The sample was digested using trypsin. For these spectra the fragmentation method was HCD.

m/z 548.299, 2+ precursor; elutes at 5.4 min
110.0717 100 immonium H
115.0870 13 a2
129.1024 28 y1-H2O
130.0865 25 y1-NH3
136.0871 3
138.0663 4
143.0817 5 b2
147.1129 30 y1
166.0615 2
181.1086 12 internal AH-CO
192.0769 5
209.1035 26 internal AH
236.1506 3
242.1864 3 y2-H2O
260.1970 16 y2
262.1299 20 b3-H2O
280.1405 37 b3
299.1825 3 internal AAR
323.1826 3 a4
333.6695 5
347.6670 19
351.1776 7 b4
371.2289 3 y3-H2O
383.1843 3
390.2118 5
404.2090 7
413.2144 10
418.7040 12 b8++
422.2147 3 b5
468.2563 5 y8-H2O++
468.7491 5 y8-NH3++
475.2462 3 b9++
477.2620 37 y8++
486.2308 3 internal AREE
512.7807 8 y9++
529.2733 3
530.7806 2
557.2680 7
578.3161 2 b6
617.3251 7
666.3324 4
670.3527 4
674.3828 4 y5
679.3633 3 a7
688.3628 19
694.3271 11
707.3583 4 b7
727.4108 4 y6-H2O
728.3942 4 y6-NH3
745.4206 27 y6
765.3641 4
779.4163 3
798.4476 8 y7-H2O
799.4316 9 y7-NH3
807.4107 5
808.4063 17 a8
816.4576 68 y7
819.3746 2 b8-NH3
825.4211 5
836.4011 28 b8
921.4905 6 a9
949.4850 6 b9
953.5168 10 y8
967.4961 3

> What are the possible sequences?
AAHAAREELK (high)

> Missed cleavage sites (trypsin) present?
Missed after R6; count 1.

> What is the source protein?
Lamin-B2 (Lmnb2, P21619), residues 277 to 286.